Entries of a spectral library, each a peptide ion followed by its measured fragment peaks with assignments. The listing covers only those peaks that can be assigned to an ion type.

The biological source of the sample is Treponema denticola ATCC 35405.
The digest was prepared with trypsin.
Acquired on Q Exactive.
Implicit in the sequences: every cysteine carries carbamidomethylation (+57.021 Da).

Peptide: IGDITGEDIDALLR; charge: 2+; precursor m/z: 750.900
158.092	6	y1-NH3
171.113	18	b2
175.119	44	y1
187.144	14	int. IT-CO
197.128	11	int. IT-H2O
201.123	32	int. DI-CO
215.139	14	int. IT
229.116	9	int. DI
258.144	9	a3
271.176	8	y2-NH3
286.139	100	b3
288.203	9	y2
300.155	8	int. IDA
387.187	13	int. GDIT
403.146	6	int. TGED
472.324	69	y4
587.353	14	y5
700.435	34	y6
815.464	21	y7
944.505	12	y8
1001.525	67	y9
1102.573	72	y10
1215.656	9	y11
1387.698	13	y13
Confidence: 99%

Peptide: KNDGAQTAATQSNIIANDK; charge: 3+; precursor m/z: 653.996
129.066	9	int. GA
129.102	100	y1-H2O
130.086	13	y1-NH3
147.113	26	y1
173.092	9	int. TA
202.082	20	int. SN
226.119	13	b2-NH3
230.078	10	int. ND
230.113	13	int. QT
262.140	22	y2
315.166	15	int. SNI
349.167	24	b7-H2O++
358.174	12	b3
359.157	10	y3-NH3
376.183	30	y3
447.220	54	y4
486.233	15	b5
560.305	44	y5
597.263	8	b6-NH3
614.291	17	b6
673.389	11	y6
697.325	23	b7-H2O
698.315	9	b7-NH3
715.337	16	b7
786.374	16	b8
787.436	9	y7
857.415	16	b9
874.462	25	y8
Confidence: 99%

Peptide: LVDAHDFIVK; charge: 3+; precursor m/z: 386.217
120.081	31	imm. F
129.102	100	y1-H2O
130.086	91	y1-NH3
147.113	99	y1
185.165	61	a2
229.154	28	y2-NH3
246.181	34	y2
324.130	33	int. DAH
376.187	11	int. DFI
379.714	24	y6++
400.161	22	int. HDF
439.157	49	int. DAHD
471.198	15	int. AHDF
506.334	10	y4
513.245	17	int. HDFI
621.361	14	y5
798.377	11	b7
Confidence: 99%

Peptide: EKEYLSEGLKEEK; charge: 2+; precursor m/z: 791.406
129.102	100	y1-H2O
130.086	15	y1-NH3
136.076	54	imm. Y
147.113	17	y1
240.134	43	b2-H2O
258.144	23	b2
369.176	19	b3-H2O
387.188	39	b3
533.296	14	y4
703.403	15	y6
718.346	59	b12++
782.393	78	p-H2O++
919.474	25	y8
1032.559	14	y9
1195.609	17	y10
1324.658	13	y11
Confidence: 99%